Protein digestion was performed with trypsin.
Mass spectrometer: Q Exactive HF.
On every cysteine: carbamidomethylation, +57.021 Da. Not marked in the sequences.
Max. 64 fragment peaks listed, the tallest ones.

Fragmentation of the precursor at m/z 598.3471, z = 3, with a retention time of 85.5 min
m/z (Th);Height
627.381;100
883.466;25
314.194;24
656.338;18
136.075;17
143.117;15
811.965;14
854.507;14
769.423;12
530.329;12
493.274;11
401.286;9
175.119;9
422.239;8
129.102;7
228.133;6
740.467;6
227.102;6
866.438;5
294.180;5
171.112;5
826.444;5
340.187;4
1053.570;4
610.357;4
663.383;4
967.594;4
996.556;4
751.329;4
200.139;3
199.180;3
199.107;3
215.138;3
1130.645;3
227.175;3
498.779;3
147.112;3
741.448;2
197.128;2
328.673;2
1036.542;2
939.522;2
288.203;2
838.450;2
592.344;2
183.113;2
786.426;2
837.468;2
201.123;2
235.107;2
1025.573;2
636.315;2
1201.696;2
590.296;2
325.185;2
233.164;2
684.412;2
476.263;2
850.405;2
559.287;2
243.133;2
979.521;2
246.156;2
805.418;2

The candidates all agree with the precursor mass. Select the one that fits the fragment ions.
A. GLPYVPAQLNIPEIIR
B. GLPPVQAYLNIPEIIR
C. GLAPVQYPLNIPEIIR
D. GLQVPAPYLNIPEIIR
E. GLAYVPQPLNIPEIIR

GLPPVQAYLNIPEIIR, option B.

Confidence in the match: 99%
Annotation: y1 at 175.119; y2 at 288.203; y3 at 401.286; y4 at 530.329; y5 at 627.381; y5++ at 314.194; y6 at 740.467; y7 at 854.507; y8 at 967.594; y9 at 1130.645; y10 at 1201.696; y14++ at 811.965; b2 at 171.112; b6 at 592.344; b7 at 663.383; b8 at 826.444; b9 at 939.522; b10 at 1053.570; y5-NH3 at 610.357; b10-NH3 at 1036.542; a2 at 143.117; a10 at 1025.573; int PV at 197.128; int PE-CO at 199.107; int II-CO at 199.180; int VQ-CO at 200.139; int EI-CO at 215.138; int PE at 227.102; int II at 227.175; int VQ at 228.133; int AY at 235.107; int EI at 243.133; int PPV at 294.180; int PVQ at 325.185; int IPE at 340.187; int PPVQ at 422.239; int PPVQA at 493.274; int PVQAY at 559.287; int PPVQAY at 656.338; imm. Y at 136.075